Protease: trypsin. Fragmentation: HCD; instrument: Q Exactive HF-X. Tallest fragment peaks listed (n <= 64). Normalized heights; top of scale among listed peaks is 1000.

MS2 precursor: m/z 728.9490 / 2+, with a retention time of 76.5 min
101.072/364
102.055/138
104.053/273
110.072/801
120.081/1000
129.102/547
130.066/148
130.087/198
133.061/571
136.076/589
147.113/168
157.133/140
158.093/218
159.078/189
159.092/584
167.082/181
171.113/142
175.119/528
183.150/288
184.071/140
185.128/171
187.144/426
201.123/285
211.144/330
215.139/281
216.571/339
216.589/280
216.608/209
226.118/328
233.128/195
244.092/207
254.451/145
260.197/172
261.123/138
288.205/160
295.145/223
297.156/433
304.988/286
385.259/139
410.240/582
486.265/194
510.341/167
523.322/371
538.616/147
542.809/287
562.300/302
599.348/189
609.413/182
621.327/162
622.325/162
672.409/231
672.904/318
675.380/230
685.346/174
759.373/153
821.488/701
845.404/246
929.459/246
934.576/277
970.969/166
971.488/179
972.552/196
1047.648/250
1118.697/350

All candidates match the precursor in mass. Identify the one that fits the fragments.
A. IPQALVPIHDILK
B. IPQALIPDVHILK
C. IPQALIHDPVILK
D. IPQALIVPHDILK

Candidate B: IPQALIPDVHILK. Matched ions (b and y): 11 for A, 14 for B, 12 for C and 12 for D.

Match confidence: 99%
Identified fragments: immonium H = 110.072, y7 = 821.488, b4 = 410.240, y1-H2O = 129.102, int. PQA = 297.156, b5 = 523.322, immonium Q = 101.072, y10 = 1118.697, b2 = 211.144, y12++ iso1 = 672.904, int. PDVHI = 562.300, a2 = 183.150, b10++ = 542.809, y8 = 934.576, y9 = 1047.648, y12++ = 672.409, int. PDVHIL = 675.380, y1-NH3 = 130.087, b11++ = 599.348, y5 = 609.413, y2 = 260.197, y1 = 147.113, y4 = 510.341